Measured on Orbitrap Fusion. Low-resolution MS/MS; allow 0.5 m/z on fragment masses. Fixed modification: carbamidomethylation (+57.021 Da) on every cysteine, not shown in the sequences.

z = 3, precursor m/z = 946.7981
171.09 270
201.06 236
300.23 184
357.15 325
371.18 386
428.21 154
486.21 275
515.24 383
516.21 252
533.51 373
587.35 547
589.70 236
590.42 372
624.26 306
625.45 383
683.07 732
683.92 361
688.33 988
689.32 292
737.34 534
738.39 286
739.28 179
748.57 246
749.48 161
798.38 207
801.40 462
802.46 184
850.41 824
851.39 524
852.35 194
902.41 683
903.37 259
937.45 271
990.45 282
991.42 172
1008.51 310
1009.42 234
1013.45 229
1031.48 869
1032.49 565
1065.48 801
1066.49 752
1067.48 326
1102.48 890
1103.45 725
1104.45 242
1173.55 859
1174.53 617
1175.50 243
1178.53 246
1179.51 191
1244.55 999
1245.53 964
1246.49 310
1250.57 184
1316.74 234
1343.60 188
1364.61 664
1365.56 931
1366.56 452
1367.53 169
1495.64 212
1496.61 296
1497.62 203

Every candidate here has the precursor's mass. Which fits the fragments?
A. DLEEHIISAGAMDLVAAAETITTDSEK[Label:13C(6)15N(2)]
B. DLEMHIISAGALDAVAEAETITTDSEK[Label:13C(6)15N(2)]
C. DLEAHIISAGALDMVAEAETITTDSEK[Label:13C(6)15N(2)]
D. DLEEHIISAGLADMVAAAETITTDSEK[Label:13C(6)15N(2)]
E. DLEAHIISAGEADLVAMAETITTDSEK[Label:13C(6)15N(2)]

Candidate D. b and y ions matched to peaks: 23 for A, 17 for B, 9 for C, 27 for D and 10 for E.

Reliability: confident, 99%
Annotated peaks:
mz,ion
201.06,a2
371.18,y3
486.21,y4
533.51,b10^2
587.35,y5
589.70,b11^2
624.26,b5
625.45,b12^2
683.07,b13^2
688.33,y6
689.32,y6+i
737.34,b6
738.39,b6+i
748.57,b14^2
798.38,b15^2
801.40,y7
802.46,y7+i
850.41,b7
851.39,b7+i
902.41,y8
903.37,y8+i
937.45,b8
990.45,b9-H2O
991.42,b9-H2O+i
1008.51,b9
1009.42,b9+i
1013.45,y9-H2O
1031.48,y9
1032.49,y9+i
1065.48,b10
1102.48,y10
1103.45,y10+i
1173.55,y11
1174.53,y11+i
1178.53,b11
1179.51,b11+i
1244.55,y12
1245.53,y12+i
1343.60,y13
1364.61,b13
1495.64,b14